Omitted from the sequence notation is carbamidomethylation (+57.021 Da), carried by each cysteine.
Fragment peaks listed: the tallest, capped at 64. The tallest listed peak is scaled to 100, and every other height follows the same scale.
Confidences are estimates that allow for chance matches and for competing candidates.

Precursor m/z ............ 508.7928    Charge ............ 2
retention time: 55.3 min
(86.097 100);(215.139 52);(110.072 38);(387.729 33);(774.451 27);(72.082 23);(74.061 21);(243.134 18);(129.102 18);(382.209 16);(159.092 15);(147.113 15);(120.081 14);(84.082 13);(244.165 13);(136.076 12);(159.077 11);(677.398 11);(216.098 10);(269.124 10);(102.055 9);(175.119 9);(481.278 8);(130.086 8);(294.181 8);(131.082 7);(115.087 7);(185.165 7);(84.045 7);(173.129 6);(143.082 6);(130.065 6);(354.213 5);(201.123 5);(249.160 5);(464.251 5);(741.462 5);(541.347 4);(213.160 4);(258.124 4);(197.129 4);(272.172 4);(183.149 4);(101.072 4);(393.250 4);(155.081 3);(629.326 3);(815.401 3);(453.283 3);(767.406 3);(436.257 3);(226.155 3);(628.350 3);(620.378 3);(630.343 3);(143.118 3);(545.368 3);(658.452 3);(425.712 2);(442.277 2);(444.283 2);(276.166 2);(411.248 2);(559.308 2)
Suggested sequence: LEPGNLVFK, 99%
Calculated monoisotopic mass: 1015.5702 Da; Protein's organism: Myxococcus xanthus; Order taken from the database: L1-E2, N5-L6
Matched peaks:
ion	m/z
y1	147.113
y2	294.181
y3	393.250
y5	620.378
y6	677.398
y7	774.451
y7^2+	387.729
b2	243.134
y1-18	129.102
y1-17	130.086
a2	215.139
int PG	155.081
int LV-28	185.165
int LV	213.160
int PGN	269.124
int PGNL	382.209
int PGNLV	481.278
int PGNLVF	628.350
Imm-V	72.082
Imm-E-18	84.045
Imm-K-17	84.082
Imm-L/I	86.097
Imm-E	102.055
Imm-F	120.081

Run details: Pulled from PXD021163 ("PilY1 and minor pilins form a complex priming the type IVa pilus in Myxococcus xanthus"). Species sampled: Myxococcus xanthus DK 1622. Sample conditions: strain: DK1622 derivative. The sample was digested using trypsin. The experiment used Q Exactive as its mass spectrometer.